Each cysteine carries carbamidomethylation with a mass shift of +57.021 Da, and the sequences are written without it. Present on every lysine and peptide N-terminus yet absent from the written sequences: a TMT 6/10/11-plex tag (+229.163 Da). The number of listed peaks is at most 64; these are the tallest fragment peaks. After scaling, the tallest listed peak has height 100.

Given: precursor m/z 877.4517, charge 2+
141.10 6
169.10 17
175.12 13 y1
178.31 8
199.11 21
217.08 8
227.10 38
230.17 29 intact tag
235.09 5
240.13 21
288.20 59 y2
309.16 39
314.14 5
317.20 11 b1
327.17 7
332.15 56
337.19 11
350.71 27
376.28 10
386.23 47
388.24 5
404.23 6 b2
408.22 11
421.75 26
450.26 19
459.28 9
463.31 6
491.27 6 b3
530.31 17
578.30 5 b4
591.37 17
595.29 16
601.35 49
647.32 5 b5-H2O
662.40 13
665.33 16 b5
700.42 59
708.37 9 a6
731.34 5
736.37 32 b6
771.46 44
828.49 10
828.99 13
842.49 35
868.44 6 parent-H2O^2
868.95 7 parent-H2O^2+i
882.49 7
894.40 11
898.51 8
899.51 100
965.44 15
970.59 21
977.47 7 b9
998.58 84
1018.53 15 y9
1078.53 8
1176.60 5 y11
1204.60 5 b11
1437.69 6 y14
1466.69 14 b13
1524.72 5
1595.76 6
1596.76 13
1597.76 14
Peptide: SSSSSAPGSLNFDLR (0.99)
Modified residues: only the fixed ones | Molecular formula: C71[13C]4H121N20[15N]O27 | Monoisotopic mass: 1752.8845 Da | Precursor mass error: +2.5 ppm | Cleavages seen: 10 of 14 | Stretches of unproven order: P7-S9, L10-N11, F12-D13

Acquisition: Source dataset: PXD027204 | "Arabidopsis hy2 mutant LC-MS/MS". The sample material stems from Arabidopsis thaliana. The study asks how the phytochromobilin synthase gene HY2 takes part in the salt stress response of Arabidopsis. Seedlings of wild type (Col-4) and the hy2 mutant were treated with 200 mM NaCl or water (mock) for 5 h. Proteins were compared by TMT6-labelled quantitative proteomics with peptide pre-fractionation. Conditions of this sample: strain: Col-4; material: seedlings; genotype: wild type; medium: half-strength Murashige and Skoog, 1% sucrose, agar; fraction: 5. Digestion enzyme: trypsin. How were the spectra acquired? On Orbitrap Fusion Lumos, using HCD.